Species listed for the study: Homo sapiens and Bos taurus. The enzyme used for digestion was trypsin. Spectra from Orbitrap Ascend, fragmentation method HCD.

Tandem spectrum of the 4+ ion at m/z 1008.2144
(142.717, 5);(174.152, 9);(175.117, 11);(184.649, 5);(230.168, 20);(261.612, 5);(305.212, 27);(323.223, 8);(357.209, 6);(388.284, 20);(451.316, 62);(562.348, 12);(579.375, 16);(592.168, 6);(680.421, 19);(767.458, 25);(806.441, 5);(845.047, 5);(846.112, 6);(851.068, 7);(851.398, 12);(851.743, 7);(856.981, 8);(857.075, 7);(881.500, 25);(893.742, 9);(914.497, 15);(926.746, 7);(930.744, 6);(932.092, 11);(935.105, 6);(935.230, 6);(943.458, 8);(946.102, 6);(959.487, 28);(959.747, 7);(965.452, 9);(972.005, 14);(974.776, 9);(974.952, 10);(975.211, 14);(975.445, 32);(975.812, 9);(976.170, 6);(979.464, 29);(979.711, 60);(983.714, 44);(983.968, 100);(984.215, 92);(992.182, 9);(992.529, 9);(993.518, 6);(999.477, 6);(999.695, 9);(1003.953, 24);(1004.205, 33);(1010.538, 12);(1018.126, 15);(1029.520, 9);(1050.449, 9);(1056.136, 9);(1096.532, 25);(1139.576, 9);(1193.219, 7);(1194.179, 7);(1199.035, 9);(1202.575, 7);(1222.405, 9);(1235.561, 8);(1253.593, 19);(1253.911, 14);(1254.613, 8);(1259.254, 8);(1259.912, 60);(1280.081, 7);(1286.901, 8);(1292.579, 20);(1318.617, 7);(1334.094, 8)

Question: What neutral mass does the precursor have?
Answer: Mass (neutral) 4028.828 Da, computed as (m/z − 1.00728) × 4.

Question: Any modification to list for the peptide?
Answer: Yes, this peptide carries acetylation on the N-terminus, a TMTpro tag on K4, a TMTpro tag on K9, phosphorylation on S13 and a TMTpro tag on K26.

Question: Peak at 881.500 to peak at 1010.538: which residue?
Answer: The step is 129.038; glutamate (E) has residue mass 129.043 and matches it.

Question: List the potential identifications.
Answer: [Acetyl]-MNNK[TMTpro]FDALK[TMTpro]DDDS[Phospho]GDHDQNEENSTQK[TMTpro]
How sure: 0.99

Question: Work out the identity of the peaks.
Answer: 305.212 (cleaved tag), 451.316 (y1), 562.348 (y2-NH3), 579.375 (y2), 680.421 (y3), 767.458 (y4), 856.981 (b9++), 881.500 (y5), 914.497 (b10++), 972.005 (b11++), 983.714 (precursor-H3PO4++++), 983.968 (precursor-H3PO4++++ isotope), 984.215 (precursor-H3PO4++++ 2nd isotope), 992.529 (y6-H2O), 993.518 (y6-NH3), 1003.953 (precursor-NH3++++), 1004.205 (precursor-NH3++++ isotope), 1010.538 (y6), 1029.520 (b12++), 1050.449 (b21+++), 1096.532 (b6), 1139.576 (y7), 1199.035 (b15++)

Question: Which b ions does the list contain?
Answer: b6, b9, b10, b11, b12, b15 and b21.

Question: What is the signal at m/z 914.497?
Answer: m/z 914.497 is b10++: the first 10 residues (MNNKFDALKD), charge 2+.

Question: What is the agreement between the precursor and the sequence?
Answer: Referenced to the computed m/z of 1008.2202, the error is -5.8 ppm.

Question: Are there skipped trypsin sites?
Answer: 2, on the C-terminal side of K4 and K9.